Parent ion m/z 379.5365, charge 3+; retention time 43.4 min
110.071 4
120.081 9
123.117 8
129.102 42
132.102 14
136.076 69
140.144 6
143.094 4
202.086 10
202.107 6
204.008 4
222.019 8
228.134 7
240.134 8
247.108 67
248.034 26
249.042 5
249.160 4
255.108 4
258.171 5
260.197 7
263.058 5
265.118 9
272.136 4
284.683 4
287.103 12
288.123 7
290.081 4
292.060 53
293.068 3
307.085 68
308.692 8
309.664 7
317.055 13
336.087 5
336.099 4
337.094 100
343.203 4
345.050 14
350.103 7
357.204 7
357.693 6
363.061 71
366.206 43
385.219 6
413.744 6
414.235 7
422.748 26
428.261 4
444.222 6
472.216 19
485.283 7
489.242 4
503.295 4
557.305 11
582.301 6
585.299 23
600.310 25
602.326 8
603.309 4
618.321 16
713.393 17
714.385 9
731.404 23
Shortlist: {"EYLDRAEKL": "99%"}
Formula: C50H81N13O17; Backbone bonds with an ion: 5 of 8; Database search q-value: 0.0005; Protein's organism: Homo sapiens; Precursor neutral mass: 1135.588 Da; Residues the ladder does not order: E1-Y2, R5-E7
Peak identities: y1 132.102; Imm-Y 136.076; y2 260.197; a2 265.118; y5^2+ 308.692; y6-H2O^2+ 357.204; y6-NH3^2+ 357.693; y6^2+ 366.206; LDR internal 385.219; y7-H2O^2+ 413.744; y7-NH3^2+ 414.235; y7^2+ 422.748; DRAE internal 472.216; RAEK internal 485.283; y6-H2O 713.393; y6 731.404

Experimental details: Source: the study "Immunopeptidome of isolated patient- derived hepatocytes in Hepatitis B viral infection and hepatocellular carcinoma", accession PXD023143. The sample under study is from Homo sapiens. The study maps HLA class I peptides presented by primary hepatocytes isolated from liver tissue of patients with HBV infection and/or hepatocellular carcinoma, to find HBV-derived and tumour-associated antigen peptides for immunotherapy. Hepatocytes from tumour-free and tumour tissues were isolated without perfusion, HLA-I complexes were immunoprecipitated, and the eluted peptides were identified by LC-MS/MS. Recorded for this sample: extract: HLA-I bound peptides (immunoprecipitation). The analysis was done without digesting the sample with a protease. Note that the data were acquired on Orbitrap Fusion Lumos with HCD fragmentation.